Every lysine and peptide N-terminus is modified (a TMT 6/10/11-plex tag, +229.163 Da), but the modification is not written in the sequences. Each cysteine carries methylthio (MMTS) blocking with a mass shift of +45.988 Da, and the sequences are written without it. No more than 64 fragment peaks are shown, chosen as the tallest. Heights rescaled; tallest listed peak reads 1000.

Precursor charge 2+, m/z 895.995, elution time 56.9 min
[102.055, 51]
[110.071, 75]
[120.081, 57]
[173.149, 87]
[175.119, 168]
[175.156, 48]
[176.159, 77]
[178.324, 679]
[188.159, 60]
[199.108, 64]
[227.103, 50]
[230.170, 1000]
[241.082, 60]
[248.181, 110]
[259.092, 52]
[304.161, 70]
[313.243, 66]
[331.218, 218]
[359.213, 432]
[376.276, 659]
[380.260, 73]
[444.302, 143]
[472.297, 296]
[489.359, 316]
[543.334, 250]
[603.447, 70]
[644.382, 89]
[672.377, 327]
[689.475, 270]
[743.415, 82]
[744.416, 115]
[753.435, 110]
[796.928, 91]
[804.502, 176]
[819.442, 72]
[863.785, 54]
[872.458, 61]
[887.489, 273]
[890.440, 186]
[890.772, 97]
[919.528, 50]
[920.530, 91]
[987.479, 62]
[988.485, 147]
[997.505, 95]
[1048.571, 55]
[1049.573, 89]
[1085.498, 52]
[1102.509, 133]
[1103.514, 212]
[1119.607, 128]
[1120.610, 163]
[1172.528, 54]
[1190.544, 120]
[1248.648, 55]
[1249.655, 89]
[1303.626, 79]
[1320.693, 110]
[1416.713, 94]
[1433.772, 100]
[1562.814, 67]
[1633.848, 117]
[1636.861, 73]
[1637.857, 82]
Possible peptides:
* ELAEAQ(+0.98)DDSILK - near certain, 99%
Mods: deamidation on Q6
Chemical formula: C72[13C]8H133N15[15N]2O28
Monoisotopic mass: 1789.9715 Da
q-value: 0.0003
From protein: ATP synthase F(0) complex subunit e, mitochondrial (Atp5me, Q06185)
Taxon: Mus musculus
Measured neutral mass: 1789.975 Da
Assignments: 102.055 imm(E), 230.170 intact tag, 331.218 a1, 359.213 b1, 376.276 y1, 444.302 a2, 472.297 b2, 489.359 y2, 543.334 b3, 644.382 a4, 672.377 b4, 689.475 y4, 743.415 b5, 804.502 y5, 872.458 b6, 919.528 y6, 987.479 b7, 1048.571 y7, 1102.509 b8, 1119.607 y8, 1120.610 y8+i, 1248.648 y9

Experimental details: The sample under study is from Mus musculus. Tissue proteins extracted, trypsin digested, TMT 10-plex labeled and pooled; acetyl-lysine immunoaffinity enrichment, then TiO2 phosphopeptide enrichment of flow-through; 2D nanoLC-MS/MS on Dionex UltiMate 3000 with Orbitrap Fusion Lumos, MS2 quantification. Sample details: strain: C57BL/6J; material: quadriceps muscle; extract: TiO2 phosphopeptide enrichment (acetyl-lysine flow-through); sex: male; mixed groups: young, aged, aged + Corylin, pooled reference. The peptides result from digestion with trypsin. The mass spectrometer was Orbitrap Fusion Lumos.